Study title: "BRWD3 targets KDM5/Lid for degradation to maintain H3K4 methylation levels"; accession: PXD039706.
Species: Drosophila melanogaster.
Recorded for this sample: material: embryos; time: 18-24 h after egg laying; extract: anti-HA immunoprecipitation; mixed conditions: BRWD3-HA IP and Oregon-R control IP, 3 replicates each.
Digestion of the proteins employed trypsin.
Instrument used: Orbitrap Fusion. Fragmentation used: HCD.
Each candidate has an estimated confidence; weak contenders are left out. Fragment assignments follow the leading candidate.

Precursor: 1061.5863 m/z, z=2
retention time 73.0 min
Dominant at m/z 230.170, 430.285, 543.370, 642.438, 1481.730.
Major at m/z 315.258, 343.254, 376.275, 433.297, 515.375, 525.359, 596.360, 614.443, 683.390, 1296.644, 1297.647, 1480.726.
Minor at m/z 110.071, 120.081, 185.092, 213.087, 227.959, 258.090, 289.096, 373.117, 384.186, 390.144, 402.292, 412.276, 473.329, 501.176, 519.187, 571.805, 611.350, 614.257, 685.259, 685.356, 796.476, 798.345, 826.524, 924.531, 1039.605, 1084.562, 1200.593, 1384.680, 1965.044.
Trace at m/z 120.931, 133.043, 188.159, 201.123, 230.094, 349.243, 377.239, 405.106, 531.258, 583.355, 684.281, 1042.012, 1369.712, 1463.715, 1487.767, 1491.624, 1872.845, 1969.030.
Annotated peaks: 376.28 y1 +K[TMT6plex], 433.30 y2 +G, 596.36 y3 +Y, 683.39 y4 +S, 796.48 y5 +L, 924.53 y6 +Q, 1084.56 y7 +C[Carbamidomethyl], 1296.64 y9 +PD, 1480.73 y11 +PS, 343.25 b1 +[TMT6plex]-L, 430.29 b2 +S, 543.37 b3 +L, 642.44 b4 +V, 826.52 b6 +PS, 412.28 b2-H2O, 525.36 b3-H2O, 315.26 a1, 402.29 a2, 515.38 a3, 614.44 a4, 185.09 internal PS, 201.12 internal SL, 213.09 internal PD, 289.10 internal C[Carbamidomethyl]Q, 373.12 internal PDC[Carbamidomethyl], 501.18 internal PDC[Carbamidomethyl]Q, 614.26 internal PDC[Carbamidomethyl]QL, 685.26 internal PSPDC[Carbamidomethyl]Q, 133.04 imm(C(cam)), 230.17 cleaved tag, 1297.65 y9 iso1
Putative peptide: [TMT6plex]-LSLVPSPDC[Carbamidomethyl]QLSYGK[TMT6plex], firm
Modifications: a TMT 6/10/11-plex tag on the N-terminus, carbamidomethylation on C9 and a TMT 6/10/11-plex tag on K15
Elemental formula: C89[13C]8H158N20[15N]2O28S
Monoisotopic mass: 2121.1546 Da
Bond coverage: 12 of 14
Protein's organism: Drosophila melanogaster
Observed mass: 2121.158 Da
Residues whose order the peaks leave open: P5-S6, P7-D8